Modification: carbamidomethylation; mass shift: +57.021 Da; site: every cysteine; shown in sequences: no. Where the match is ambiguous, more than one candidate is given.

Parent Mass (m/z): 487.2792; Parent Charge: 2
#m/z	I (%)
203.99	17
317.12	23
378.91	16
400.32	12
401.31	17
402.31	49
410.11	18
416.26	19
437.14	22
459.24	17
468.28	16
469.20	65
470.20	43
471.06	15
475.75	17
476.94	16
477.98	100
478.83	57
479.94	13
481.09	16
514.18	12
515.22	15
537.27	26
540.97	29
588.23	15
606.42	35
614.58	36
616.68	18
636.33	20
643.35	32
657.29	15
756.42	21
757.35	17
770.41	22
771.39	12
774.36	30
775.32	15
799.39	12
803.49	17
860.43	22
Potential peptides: {"LGCQVVLGK": "99%"}
Mods: only the fixed ones; Chemical formula: C42H76N12O12S; Precursor mass error: +1.2 ppm; Share of listed intensity explained: 38%; Measured neutral mass: 972.544 Da; Order taken from the database: G8-K9
Fragment ions:
203.99  y2
317.12  y3
402.31  y7++
416.26  y4
459.24  b4
477.98  parent-H2O++
515.22  y5
643.35  y6
657.29  b6
770.41  b7
771.39  b7 M+1
799.39  a8
803.49  y7
860.43  y8

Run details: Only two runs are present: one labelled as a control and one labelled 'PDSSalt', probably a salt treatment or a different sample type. Digestion: trypsin. How were the ions fragmented? By CID. The fragment scans are low resolution (about ±0.5 m/z).